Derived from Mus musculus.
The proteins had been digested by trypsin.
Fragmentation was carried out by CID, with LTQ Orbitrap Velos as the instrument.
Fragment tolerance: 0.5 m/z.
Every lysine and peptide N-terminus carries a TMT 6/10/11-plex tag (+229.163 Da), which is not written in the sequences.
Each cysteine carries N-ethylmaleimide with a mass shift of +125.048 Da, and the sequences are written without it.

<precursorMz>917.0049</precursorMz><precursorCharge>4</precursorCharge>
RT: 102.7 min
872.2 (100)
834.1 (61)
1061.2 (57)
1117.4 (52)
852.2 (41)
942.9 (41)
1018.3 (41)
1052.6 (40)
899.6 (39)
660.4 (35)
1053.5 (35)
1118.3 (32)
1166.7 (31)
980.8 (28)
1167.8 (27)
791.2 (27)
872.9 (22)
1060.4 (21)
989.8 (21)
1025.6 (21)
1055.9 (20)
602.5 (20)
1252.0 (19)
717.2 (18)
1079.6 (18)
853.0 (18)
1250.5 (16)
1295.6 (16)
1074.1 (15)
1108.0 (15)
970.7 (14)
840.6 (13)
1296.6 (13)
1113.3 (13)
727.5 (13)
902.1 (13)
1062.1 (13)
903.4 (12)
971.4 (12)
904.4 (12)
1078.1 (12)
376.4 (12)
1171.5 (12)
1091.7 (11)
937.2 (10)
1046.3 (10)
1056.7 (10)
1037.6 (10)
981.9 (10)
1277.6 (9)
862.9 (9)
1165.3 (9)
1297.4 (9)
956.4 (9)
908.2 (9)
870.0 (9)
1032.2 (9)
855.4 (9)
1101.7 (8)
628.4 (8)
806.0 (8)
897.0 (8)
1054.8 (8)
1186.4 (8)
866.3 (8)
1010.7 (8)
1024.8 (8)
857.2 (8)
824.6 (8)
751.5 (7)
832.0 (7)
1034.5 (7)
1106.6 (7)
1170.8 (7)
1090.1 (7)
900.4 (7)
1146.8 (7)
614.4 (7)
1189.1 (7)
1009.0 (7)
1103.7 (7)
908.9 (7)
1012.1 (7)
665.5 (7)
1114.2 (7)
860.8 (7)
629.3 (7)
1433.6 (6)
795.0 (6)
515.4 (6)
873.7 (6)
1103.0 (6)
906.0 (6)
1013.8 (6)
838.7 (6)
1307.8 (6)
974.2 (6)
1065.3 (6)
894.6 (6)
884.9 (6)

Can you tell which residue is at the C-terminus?
The residue is arginine (R).

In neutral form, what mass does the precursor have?
The m/z less the proton mass (1.00728), all multiplied by 4, is 3663.990 Da.

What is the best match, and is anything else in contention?
#1 TALILGGDKMEDQFAALHENPDIIIATPGR, very high, 99%

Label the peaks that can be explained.
614.4 → y6
727.5 → y7
840.6 → y8
1052.6 → y10
1166.7 → y11
1295.6 → y12
899.6 → y22+++
515.4 → b3
628.4 → b4
855.4 → b7
970.7 → b8
852.2 → b12++
989.8 → b14++
1060.4 → b16++
1117.4 → b17++
1250.5 → b19++
834.1 → b19+++
872.2 → b20+++
942.9 → b22+++
1018.3 → b24+++
1055.9 → b25+++
1079.6 → b26+++
1034.5 → y10-H2O
1277.6 → y12-H2O
1167.8 → y11 M+1
1296.6 → y12 M+1

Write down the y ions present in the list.
y6, y7, y8, y10, y11, y12 and y22.

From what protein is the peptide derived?
ATP-dependent RNA helicase DDX54 (Ddx54, Q8K4L0), residues 196 to 225.